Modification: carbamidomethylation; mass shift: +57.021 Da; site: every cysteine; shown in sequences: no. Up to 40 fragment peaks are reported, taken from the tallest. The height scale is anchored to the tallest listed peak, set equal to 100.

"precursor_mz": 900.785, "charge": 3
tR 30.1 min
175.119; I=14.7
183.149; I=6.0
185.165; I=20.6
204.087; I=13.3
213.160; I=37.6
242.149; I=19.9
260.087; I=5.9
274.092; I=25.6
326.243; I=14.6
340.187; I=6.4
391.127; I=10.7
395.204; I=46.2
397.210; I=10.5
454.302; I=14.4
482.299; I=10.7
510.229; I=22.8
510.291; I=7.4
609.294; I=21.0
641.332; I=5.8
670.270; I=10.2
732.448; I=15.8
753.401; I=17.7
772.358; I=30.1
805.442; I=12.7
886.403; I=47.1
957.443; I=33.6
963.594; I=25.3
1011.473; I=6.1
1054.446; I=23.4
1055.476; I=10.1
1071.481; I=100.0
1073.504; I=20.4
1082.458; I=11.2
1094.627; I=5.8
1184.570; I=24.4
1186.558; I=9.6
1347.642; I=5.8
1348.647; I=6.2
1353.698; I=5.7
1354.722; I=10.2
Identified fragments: 175.119 -> y1+ +R, 395.204 -> y3+ +GY, 510.229 -> y4+ +D, 609.294 -> y5+ +V, 772.358 -> y6+ +Y, 886.403 -> y7+ +N, 957.443 -> y8+ +A, 1071.481 -> y9+ +N, 1184.570 -> y10+ +I, 1347.642 -> y11+ +Y, 213.160 -> b2+ +VI, 326.243 -> b3+ +L, 454.302 -> b4+ +Q, 963.594 -> b9+, 1094.627 -> b10+ +M, 1353.698 -> b13+ +GSD, 1054.446 -> y9-NH3+, 185.165 -> a2+, 242.149 -> LQ internal, 260.087 -> GSD internal, 340.187 -> PIE internal, 391.127 -> MGSD internal, 397.210 -> PIEG internal, 510.291 -> PIEGI internal, 641.332 -> PIEGIM internal, 1348.647 -> y11+ isotope
Proposed peptides:
1. VILQPIEGIMGSDYINANYVDGYR	99%
PTMs: none; Monoisotopic mass: 2699.3265 Da; Explained intensity: 76%; Source protein: Receptor-type tyrosine-protein phosphatase S (PTPRS, Q13332); Location: 1433-1456; Taxon: Homo sapiens; Observed mass: 2699.333 Da

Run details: Sample from Homo sapiens. The sample: strain: HEK293T; material: virus-like particles; genotype: GAG-eDHFR bait; treatment: methotrexate-linked simvastatin. Proteolytic enzyme: trypsin. Precursor fragmentation: HCD.